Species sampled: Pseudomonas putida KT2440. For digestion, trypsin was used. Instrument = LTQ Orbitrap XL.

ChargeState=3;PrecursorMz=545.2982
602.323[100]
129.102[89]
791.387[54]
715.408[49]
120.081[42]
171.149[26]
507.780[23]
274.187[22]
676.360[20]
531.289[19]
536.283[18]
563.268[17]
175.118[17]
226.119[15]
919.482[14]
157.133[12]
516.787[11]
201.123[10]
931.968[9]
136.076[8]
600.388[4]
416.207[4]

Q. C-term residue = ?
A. Arginine [R].

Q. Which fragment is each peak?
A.
mz,ion
175.118,y_1+
274.187,y_2+
531.289,y_4+
602.323,y_5+
715.408,y_6+
416.207,b_3+
563.268,b_4+
676.360,b_5+
791.387,b_6+
919.482,b_7+
516.787,b_8++
507.780,b_8-H2O++
120.081,imm(F)

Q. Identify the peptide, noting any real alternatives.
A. RMQFLDKLAQEVR 0.99

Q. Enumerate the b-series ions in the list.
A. b3, b4, b5, b6, b7 and b8.

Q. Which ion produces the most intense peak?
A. m/z 602.323, ion y_5+, the last 5 residues (AQEVR), charge 1+.